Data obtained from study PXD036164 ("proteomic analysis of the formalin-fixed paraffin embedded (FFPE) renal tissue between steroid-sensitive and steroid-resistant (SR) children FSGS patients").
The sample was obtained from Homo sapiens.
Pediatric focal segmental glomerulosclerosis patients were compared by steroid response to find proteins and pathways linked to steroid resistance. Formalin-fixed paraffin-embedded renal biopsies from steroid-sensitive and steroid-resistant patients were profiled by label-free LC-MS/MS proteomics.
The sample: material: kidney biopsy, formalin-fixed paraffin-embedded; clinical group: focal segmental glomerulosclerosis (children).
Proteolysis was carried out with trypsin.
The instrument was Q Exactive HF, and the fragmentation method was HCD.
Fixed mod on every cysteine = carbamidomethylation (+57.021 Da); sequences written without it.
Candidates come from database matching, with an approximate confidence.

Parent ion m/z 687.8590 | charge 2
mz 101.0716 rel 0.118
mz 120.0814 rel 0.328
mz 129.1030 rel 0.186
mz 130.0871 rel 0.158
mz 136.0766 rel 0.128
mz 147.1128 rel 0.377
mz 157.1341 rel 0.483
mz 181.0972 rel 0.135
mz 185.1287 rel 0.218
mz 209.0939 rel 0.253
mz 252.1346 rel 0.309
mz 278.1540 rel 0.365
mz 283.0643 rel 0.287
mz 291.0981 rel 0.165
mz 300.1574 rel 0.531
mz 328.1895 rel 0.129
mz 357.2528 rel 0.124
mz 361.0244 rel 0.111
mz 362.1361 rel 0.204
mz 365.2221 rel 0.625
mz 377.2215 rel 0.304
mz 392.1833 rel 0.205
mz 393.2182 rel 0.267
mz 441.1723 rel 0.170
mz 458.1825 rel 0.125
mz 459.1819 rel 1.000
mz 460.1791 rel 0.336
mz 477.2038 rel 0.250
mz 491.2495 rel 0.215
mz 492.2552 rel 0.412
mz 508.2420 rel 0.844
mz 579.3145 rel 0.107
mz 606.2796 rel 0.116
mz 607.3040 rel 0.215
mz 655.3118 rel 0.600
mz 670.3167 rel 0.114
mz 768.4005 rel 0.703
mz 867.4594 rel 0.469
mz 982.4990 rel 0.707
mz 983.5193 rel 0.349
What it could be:
* [-17.0265]-QPALDVLYDVMK 99%
Mods: cyclisation to pyroglutamate on the N-terminus; Chemical formula: C63H99N13O19S; Calculated mass: 1373.6901 Da; Bonds covered: 9 of 11; Protein match: Eukaryotic translation initiation factor 3 subunit A (EIF3A, Q14152); Species: Homo sapiens; Observed mass: 1373.703 Da; Order taken from the database: Q1-P2, A3-L4
Peak identities:
  147.1128 y1
  278.1540 y2
  377.2215 y3
  492.2552 y4
  655.3118 y5
  768.4005 y6
  867.4594 y7
  982.4990 y8
  209.0939 b2
  393.2182 b4
  508.2420 b5
  607.3040 b6
  129.1030 y1-H2O
  130.0871 y1-NH3
  181.0972 a2
  252.1346 a3
  365.2221 a4
  579.3145 a6
  157.1341 int(AL-CO)
  185.1287 int(AL)
  300.1574 int(ALD)
  328.1895 int(LDV)
  392.1833 int(LYD)
  491.2495 int(DVLY)
  101.0716 imm(Q)
  136.0766 imm(Y)